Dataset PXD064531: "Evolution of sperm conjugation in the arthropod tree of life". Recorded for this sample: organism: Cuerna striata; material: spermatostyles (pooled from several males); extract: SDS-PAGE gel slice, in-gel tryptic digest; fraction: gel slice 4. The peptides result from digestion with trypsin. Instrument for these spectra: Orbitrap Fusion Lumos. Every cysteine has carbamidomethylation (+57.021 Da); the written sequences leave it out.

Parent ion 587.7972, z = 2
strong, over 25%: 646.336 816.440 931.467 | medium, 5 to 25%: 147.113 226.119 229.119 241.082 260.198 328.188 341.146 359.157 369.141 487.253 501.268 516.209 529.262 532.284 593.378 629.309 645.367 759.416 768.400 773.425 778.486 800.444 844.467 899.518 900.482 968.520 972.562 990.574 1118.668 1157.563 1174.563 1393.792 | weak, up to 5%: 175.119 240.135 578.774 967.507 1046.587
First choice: DKDGLPLTCR (0.99)
Modified residues: only the fixed ones
Chemical formula: C48H83N15O17S
Order not shown by the fragments: D1-K2, P6-C9
Annotated peaks: {"y1": 175.119, "b2-18": 226.119, "b3-18": 341.146, "b3": 359.157, "a5": 501.268, "b5": 529.262, "y5-17": 629.309, "y5": 646.336, "y6": 759.416, "y7": 816.440, "y8": 931.467}